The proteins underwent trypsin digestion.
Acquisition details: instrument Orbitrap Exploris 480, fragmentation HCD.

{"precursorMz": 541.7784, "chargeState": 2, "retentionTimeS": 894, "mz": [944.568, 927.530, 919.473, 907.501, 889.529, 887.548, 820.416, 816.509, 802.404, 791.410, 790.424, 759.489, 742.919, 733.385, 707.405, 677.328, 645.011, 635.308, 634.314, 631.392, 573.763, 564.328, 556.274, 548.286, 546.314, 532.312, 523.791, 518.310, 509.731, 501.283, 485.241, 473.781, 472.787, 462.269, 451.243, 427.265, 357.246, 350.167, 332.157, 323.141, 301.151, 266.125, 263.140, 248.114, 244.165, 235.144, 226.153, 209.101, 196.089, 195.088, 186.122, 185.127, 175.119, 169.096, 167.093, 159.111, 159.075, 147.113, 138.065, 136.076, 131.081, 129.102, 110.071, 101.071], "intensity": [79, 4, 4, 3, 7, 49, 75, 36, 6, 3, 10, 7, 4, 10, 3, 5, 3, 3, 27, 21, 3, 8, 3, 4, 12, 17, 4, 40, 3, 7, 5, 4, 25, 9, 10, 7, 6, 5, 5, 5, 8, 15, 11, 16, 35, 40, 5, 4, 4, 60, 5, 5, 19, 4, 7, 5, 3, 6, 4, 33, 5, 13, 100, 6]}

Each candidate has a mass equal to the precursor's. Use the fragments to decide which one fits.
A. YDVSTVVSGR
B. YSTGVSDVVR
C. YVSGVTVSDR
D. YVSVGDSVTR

Option D: YVSVGDSVTR.

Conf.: 99%
Ion assignments:
820.416 y8
235.144 a2
136.076 immonium Y
634.314 y6
175.119 y1
263.140 b2
451.243 y9-18^2
733.385 y7
462.269 y4
802.404 y8-18
350.167 b3
332.157 b3-18
919.473 y9
Probably mixed in: HGAGKIPFVR (2+), giving b2 195.088, b3 266.125, y4 518.310, b6 564.328, y5 631.392, y6 759.489, y7 816.509, y8 887.548, y9 944.568